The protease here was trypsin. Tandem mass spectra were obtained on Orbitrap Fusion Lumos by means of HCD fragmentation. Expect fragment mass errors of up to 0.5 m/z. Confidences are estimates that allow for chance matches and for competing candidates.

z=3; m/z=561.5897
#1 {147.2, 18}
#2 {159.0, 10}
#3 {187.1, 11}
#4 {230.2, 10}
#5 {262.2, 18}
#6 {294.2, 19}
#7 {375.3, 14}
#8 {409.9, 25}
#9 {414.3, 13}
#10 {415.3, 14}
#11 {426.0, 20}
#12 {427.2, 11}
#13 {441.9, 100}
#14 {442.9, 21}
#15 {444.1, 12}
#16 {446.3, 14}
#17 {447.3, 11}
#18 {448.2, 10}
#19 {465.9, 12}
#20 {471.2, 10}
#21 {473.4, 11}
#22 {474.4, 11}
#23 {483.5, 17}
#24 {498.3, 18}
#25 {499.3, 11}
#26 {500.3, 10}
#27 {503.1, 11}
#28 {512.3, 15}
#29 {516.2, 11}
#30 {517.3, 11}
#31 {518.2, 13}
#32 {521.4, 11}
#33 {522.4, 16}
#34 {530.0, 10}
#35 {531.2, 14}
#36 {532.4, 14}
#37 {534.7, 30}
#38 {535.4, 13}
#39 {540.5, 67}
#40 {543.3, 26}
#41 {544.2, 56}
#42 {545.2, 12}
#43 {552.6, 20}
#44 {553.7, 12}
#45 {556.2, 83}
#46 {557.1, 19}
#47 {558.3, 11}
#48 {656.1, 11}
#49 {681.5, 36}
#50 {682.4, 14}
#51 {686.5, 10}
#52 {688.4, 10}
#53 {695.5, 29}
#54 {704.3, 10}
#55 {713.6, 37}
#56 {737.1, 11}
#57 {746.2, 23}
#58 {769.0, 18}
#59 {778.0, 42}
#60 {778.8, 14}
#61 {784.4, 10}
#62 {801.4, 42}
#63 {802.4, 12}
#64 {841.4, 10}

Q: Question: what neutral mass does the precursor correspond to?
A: Neutral mass = 3 × (m/z − 1.00728) = 1681.747 Da.

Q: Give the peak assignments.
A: 147.2 = y1, 294.2 = y2, 441.9 = y7++, 656.1 = y11++, 713.6 = y12++, 778.0 = y13++, 187.1 = b3++, 801.4 = b7, 530.0 = b9++, 695.5 = b12++, 230.2 = a2, 686.5 = b6 or b12-H2O++, 769.0 = b13++ or y13-H2O++, 802.4 = b7 isotope

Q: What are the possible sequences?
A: KEDALEDTRDSEM[Oxidation]K, 0.99